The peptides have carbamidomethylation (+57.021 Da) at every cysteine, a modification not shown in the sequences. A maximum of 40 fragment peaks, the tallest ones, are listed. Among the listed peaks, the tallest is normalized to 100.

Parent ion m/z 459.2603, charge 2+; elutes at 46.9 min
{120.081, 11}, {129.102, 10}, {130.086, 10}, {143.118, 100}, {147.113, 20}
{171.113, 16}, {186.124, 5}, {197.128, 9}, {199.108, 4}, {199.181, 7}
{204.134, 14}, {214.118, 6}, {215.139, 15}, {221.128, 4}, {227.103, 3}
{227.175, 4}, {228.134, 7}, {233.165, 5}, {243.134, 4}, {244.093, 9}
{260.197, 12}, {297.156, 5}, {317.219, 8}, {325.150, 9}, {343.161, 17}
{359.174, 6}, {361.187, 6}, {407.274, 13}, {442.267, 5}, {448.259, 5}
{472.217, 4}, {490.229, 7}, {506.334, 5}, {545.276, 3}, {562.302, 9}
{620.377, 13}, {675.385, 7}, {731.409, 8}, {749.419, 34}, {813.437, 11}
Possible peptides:
1. ELLNMIGK | 99%
Intensity explained: 26%
Neutral mass: 916.506 Da
Stretches of unproven order: E1-L2
Fragment assignments: {"147.113": "y_1", "215.139": "a_2", "204.134": "y_2", "129.102": "y_1-H2O", "130.086": "y_1-NH3", "562.302": "y_5", "317.219": "y_3", "675.385": "y_6", "359.174": "int LNM", "448.259": "y_4", "186.124": "y_2-H2O", "243.134": "b_2", "545.276": "y_5-NH3"}

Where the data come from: Experimental condition: organism: Metallosphaera javensis; material: whole cells; treatment: none (host monoculture). Peptides were produced with trypsin as the protease. Setup: Orbitrap Exploris 480, HCD.